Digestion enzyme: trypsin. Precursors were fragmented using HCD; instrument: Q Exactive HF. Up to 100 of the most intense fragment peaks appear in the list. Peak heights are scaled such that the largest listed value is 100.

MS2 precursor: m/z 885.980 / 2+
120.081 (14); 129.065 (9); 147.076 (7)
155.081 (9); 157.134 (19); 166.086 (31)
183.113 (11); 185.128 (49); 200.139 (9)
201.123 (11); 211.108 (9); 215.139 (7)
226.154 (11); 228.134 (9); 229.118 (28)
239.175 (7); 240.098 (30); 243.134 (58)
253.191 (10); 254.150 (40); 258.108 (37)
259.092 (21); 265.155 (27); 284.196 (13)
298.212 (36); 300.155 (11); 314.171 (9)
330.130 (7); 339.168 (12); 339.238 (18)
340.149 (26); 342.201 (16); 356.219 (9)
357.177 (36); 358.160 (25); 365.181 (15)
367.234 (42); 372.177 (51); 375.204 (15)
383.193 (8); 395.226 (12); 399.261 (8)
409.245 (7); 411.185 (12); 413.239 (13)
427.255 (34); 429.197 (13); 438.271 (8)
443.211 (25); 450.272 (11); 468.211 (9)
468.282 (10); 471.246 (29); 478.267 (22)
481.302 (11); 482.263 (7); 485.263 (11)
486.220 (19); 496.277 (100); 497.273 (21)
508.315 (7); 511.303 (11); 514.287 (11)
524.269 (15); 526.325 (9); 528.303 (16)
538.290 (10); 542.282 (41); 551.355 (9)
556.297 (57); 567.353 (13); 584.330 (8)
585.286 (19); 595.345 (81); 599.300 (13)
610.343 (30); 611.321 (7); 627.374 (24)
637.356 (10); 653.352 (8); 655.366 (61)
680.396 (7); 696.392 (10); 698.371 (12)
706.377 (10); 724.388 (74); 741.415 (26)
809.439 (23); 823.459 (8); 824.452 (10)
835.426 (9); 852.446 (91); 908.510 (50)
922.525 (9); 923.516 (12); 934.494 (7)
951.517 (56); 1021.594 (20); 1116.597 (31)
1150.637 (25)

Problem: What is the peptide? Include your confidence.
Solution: ALLEEVPGVIEVEQVF
Chance of being right: 99%

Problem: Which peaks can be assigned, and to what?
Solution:
120.081 Imm-F
157.134 a2
166.086 y1
185.128 b2
254.150 int(VPG)
265.155 y2
298.212 b3
339.168 int(VEQ-18)
340.149 int(EEV-18)
342.201 int(VIE)
356.219 int(LLE)
357.177 int(VEQ)
358.160 int(EEV)
367.234 int(PGVI)
372.177 int(LEE)
375.204 y3-18
383.193 int(EVPG)
399.261 a4
409.245 b4-18
427.255 b4
471.246 int(LEEV)
485.263 int(LLEE)
486.220 int(EVEQ)
496.277 int(PGVIE)
528.303 a5
538.290 b5-18
556.297 b5
595.345 int(PGVIEV)
627.374 a6
637.356 b6-18
655.366 b6
809.439 b8
908.510 b9
1021.594 b10
1116.597 y10
1150.637 b11

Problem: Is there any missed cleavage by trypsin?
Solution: Missed sites: 0.

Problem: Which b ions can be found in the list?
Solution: b2, b3, b4, b5, b6, b8, b9, b10 and b11.

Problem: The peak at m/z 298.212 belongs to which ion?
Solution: mz=298.212; ion=b3; description=the first 3 residues (ALL), charge 1+

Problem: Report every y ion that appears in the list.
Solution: y1, y2 and y10.